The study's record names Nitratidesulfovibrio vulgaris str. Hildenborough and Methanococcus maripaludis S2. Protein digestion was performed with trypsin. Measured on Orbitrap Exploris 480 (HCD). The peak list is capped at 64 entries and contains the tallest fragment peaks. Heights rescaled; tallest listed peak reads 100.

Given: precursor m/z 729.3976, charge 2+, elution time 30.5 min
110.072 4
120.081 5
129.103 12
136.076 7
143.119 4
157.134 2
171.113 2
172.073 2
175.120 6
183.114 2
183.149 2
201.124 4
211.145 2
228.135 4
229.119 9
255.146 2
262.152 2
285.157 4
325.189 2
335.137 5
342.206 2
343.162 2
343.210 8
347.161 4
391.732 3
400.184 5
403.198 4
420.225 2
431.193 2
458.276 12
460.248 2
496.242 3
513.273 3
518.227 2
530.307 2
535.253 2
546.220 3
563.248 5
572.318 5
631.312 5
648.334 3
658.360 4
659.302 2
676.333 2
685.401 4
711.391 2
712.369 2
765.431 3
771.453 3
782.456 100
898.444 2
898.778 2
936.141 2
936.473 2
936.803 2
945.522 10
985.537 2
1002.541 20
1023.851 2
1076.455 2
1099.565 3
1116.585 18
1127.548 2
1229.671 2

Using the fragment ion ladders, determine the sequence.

At charge 2+, a precursor m/z of 729.3976 gives a neutral mass of 1456.781 Da.

y-ion series, C-terminus onward, starting at 19.018 (water plus a proton):
y1 175.120: +156.102 = R
y2 262.152: +87.032 = S
y4 458.276: +196.124 = a gap (could be P + V, in either order)
y5 572.318: +114.042 = N
y6 685.401: +113.083 = L/I
y7 782.456: +97.055 = P
y8 945.522: +163.066 = Y
y9 1002.541: +57.019 = G
y10 1116.585: +114.044 = N
y11 1229.671: +113.086 = L/I
Subtract the last y ion from the whole peptide (MH+): 228.12 = a gap (could be D + L/I, or E + V, in either order)

b ions read from the N-terminal end; the starting point is a proton (1.007):
b2 229.119: +228.112 = a gap (could be D + L/I, or E + V, or M + P, in either order)
b3 342.206: +113.087 = L/I
b5 513.273: +171.067 = a gap (could be G + N, in either order)
b6 676.333: +163.060 = Y

Reading, N- to C-terminus: [228.112 Da]LNGYPLN[196.124 Da]SR (unresolved stretches are given as masses). Mass does not tell L from I, so L stands for either.

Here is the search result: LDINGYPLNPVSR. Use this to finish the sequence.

The gap of 228.112 is LD, calculated 228.111.
The gap of 196.124 is PV, calculated 196.121.
The peptide's calculated mass is 1456.767 Da.

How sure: confident
Peak annotations: 175.120 [y1], 262.152 [y2], 458.276 [y4], 572.318 [y5], 685.401 [y6], 782.456 [y7], 391.732 [y7^2], 945.522 [y8], 1002.541 [y9], 1116.585 [y10], 1229.671 [y11], 229.119 [b2], 342.206 [b3], 513.273 [b5], 676.333 [b6], 343.210 [y3-H2O], 765.431 [y7-NH3], 1099.565 [y10-NH3], 496.242 [b5-NH3], 659.302 [b6-NH3], 201.124 [a2], 648.334 [a6], 172.073 [int. NG], 183.149 [int. PL-CO], 211.145 [int. PL], 228.135 [int. IN], 285.157 [int. ING], 325.189 [int. PLN], 335.137 [int. NGY], 343.162 [int. DIN], 400.184 [int. DING], 136.076 [imm Y]